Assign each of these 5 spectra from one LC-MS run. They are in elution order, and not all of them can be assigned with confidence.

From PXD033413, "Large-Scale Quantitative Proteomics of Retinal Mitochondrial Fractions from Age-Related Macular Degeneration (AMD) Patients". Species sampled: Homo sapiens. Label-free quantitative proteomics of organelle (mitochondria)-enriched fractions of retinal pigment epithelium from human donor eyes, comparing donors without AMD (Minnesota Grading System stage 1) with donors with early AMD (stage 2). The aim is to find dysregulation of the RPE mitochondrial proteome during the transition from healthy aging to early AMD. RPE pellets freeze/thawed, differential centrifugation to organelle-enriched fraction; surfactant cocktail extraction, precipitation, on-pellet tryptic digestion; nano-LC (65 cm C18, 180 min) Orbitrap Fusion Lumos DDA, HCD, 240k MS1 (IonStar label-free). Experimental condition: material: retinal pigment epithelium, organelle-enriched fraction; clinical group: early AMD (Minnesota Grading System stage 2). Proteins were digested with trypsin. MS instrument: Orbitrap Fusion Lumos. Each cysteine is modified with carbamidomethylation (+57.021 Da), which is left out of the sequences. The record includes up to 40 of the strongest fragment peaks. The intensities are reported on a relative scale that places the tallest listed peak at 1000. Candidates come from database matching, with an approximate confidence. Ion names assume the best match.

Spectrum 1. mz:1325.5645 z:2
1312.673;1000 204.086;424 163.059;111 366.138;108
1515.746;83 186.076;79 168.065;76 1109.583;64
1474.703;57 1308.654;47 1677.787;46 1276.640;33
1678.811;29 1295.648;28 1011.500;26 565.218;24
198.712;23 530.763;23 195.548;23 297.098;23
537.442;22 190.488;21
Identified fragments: -
Sequences that fit: no peptide assigned

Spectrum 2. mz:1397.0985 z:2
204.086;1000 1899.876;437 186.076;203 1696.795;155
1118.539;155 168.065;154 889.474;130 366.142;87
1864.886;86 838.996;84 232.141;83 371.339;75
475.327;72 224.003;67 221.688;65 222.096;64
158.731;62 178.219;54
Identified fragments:
* 232.14 = y2
* 889.47 = y8
* 1118.54 = y10
* 168.07 = ox HexNAc-2H2O
* 186.08 = ox HexNAc-H2O
* 204.09 = ox HexNAc
* 366.14 = ox HexHexNAc
* 1696.80 = Y0
* 1899.88 = Y1
Sequences that fit:
* N[+1095.3966]MSFVNDLTVTQDGR selected as M+1, 0.90
Modifications: an N-glycan of composition HexNAc3Hex3 on N1

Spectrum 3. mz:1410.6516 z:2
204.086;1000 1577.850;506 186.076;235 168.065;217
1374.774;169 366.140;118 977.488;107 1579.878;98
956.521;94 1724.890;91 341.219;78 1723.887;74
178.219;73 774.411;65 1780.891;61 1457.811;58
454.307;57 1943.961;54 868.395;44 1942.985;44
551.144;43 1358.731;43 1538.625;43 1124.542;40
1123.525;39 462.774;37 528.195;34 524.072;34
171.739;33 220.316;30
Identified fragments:
* 774.41 = y7
* 341.22 = b3
* 454.31 = b4
* 168.07 = ox HexNAc-2H2O
* 186.08 = ox HexNAc-H2O
* 204.09 = ox HexNAc
* 366.14 = ox HexHexNAc
* 528.20 = ox Hex2HexNAc
* 1374.77 = Y0
* 1577.85 = Y1
* 1723.89 = Y1+Fuc
* 1780.89 = Y2
* 1942.99 = Y3
* 1724.89 = Y1+Fuc isotope
Sequences that fit:
* LVQLFPN[+1444.5339]DTSLK selected as M+1, 0.90
Modifications: an N-glycan of composition HexNAc4Hex3Fuc1 on N7

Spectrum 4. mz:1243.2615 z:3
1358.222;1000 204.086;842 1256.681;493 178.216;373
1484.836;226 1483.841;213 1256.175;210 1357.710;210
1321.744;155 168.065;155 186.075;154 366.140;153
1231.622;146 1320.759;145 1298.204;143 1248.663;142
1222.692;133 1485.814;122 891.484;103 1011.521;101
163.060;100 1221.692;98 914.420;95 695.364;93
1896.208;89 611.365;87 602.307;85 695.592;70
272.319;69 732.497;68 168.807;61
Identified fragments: -
Sequences that fit: not identified

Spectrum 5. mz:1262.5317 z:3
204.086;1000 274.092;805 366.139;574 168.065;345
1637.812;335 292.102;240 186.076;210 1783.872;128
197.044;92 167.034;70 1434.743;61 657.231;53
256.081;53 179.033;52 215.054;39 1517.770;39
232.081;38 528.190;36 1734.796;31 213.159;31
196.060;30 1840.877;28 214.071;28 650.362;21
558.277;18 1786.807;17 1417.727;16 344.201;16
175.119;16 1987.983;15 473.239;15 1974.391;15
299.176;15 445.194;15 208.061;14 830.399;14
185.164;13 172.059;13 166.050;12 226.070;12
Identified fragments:
* 175.12 = y1
* 650.36 = y5
* 445.19 = b4
* 558.28 = b5
* 168.07 = ox HexNAc-2H2O
* 186.08 = ox HexNAc-H2O
* 204.09 = ox HexNAc
* 274.09 = ox NeuAc-H2O
* 292.10 = ox NeuAc
* 366.14 = ox HexHexNAc
* 528.19 = ox Hex2HexNAc
* 657.23 = ox HexHexNAcNeuAc
* 1434.74 = Y0
* 1637.81 = Y1
* 1783.87 = Y1+Fuc
Sequences that fit:
* DITDLIN[+2350.8304]NTFIR, 0.90
Modifications: an N-glycan of composition HexNAc4Hex5Fuc1NeuAc2 on N7; Mass error: -2.3 ppm